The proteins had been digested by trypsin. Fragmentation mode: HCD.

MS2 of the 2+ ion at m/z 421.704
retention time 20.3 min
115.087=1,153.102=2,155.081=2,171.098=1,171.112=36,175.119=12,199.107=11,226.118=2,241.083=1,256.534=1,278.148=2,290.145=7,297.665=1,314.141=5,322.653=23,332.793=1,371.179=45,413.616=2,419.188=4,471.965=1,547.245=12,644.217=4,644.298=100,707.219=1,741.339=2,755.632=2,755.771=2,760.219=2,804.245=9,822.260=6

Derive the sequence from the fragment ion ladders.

The precursor, m/z 421.704 with charge state 2+, has neutral mass 841.393 Da.

For the y series, read from the C-terminus and start from water plus a proton (19.018):
y1 175.119: +156.101 = R
y2 290.145: +115.026 = perhaps D
y3 419.188: +129.043 = E
y4 547.245: +128.057 = Q
y5 644.298: +97.053 = P
Between the last y ion and the whole peptide (MH+): 198.10 = perhaps P + T (order unknown)

Combined: <gap 198.10>PQE<gap 115.026>R. These steps give only the mass of each gap.

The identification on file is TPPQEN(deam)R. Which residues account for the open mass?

198.10 = TP (calculated 198.100)
115.026 = N(deam) (calculated 115.027)
Its calculated mass is 841.393 Da, and the precursor gives 841.393.

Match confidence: secure
Interpreted peaks: y5 (644.298), y6²⁺ (371.179), a2 (171.112), y5²⁺ (322.653), y1 (175.119), y4 (547.245), b2 (199.107), y2 (290.145), y5-NH3²⁺ (314.141), y3 (419.188), PQ internal (226.118), b3-H2O (278.148)